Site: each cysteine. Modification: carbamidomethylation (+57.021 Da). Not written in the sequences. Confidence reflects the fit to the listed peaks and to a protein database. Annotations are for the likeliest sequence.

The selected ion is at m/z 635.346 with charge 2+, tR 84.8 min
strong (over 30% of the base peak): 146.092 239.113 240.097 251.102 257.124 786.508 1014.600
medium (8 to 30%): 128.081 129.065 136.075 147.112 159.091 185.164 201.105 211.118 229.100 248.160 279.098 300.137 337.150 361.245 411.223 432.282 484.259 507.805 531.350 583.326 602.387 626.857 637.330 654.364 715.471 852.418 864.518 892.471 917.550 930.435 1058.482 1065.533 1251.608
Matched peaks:
ion	m/z
y1	147.112
b2	240.097
y2	248.160
b3	337.150
y3	361.245
y4	432.282
y5	531.350
y6	602.387
y7	715.471
y8	786.508
Best match: (-17.03)-QQPM(+15.99)ALAVALTK
Confidence: very high, 99%
Modified residues: cyclisation to pyroglutamate on the N-terminus and oxidation on M4; Backbone bonds with an ion: 10 of 11; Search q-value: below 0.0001; Protein: Lysosomal alpha-glucosidase (GAA, P10253); Residues: 838-849; Organism: Homo sapiens; Neutral mass: 1268.677 Da

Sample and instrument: The sample under study is from Homo sapiens. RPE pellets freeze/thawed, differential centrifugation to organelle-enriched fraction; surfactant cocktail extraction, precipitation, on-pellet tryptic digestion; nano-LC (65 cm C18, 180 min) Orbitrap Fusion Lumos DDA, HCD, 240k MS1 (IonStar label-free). Protease for the digest: trypsin. Spectra were acquired on Orbitrap Fusion Lumos.